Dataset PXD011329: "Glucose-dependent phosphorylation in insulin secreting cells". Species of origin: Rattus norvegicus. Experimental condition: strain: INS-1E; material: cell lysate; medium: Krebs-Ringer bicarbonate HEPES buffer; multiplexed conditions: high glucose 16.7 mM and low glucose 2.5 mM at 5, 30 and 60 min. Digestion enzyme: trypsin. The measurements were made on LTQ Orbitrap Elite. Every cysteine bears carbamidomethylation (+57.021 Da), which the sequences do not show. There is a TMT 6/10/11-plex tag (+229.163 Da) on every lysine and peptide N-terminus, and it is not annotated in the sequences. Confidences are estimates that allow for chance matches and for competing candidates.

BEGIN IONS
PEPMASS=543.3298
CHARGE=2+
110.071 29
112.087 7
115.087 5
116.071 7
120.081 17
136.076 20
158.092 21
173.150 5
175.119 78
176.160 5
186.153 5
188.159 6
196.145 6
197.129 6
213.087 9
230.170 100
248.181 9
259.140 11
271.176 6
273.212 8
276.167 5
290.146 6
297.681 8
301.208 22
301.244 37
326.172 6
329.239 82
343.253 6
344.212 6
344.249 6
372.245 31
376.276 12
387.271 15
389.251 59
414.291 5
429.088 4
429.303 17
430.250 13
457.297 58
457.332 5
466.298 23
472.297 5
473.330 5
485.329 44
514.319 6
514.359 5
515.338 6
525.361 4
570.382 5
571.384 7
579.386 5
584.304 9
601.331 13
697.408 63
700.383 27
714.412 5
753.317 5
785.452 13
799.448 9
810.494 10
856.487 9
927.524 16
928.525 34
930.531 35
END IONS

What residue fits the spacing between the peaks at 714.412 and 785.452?
A gap of 71.040 fits alanine (A), residue mass 71.037.

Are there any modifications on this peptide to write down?
Nope.

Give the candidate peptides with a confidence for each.
  AALPDLTR, 0.99

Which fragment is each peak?
112.087 [immonium R-NH3], 158.092 [y(1)-NH3], 175.119 [y(1)], 230.170 [intact tag], 259.140 [y(2)-NH3], 273.212 [a(1)], 276.167 [y(2)], 301.208 [b(1)], 326.172 [internal-LPD], 344.249 [a(2)], 372.245 [b(2)], 389.251 [y(3)], 457.332 [a(3)], 485.329 [b(3)], 584.304 [y(5)-NH3], 601.331 [y(5)], 697.408 [b(5)], 714.412 [y(6)], 785.452 [y(7)], 810.494 [b(6)]

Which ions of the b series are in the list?
b1, b2, b3, b5 and b6.

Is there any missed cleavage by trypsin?
Missed cleavages: none.

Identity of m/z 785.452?
For m/z 785.452, the assignment is y(7): the last 7 residues (ALPDLTR), charge 1+.